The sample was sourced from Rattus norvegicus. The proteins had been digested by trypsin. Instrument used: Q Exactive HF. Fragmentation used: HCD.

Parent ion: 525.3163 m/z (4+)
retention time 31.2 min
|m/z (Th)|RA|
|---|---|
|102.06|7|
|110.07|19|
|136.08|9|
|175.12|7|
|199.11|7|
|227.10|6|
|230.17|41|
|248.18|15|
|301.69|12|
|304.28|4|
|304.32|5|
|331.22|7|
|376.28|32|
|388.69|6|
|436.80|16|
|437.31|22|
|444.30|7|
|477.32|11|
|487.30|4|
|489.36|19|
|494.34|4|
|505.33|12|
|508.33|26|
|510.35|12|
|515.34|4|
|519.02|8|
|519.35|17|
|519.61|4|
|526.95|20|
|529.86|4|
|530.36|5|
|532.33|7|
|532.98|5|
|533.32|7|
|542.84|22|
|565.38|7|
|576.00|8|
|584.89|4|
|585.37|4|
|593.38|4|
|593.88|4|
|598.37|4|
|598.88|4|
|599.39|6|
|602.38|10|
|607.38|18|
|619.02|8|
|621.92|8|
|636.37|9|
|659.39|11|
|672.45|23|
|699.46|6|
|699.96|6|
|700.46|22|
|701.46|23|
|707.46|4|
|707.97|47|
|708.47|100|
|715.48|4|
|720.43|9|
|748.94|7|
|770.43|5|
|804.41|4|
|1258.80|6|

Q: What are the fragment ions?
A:
y(1)	376.28
y(3)	602.38
y(3)(2+)	301.69
y(4)	659.39
b(5)(2+)	508.33
b(7)(2+)	607.38
b(9)(2+)	720.43
b(10)(2+)	748.94
y(5)-H2O	770.43
b(7)-H2O(2+)	598.37
imm(E)	102.06
intact tag	230.17

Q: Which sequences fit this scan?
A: [+229.1629]-VLSEK[+229.1629]PTPEGPEK[+229.1629] - confident, 99%

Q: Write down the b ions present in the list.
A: b5, b7, b9 and b10.

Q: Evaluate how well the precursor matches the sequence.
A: The calculated m/z equals 525.3145; accordingly, the error equals +3.4 ppm.

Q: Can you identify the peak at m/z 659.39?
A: Identity of m/z 659.39: y(4) - the last 4 residues (GPEK), charge 1+.

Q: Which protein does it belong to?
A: STE20-like serine/threonine-protein kinase (Slk, O08815), residues 380 to 392.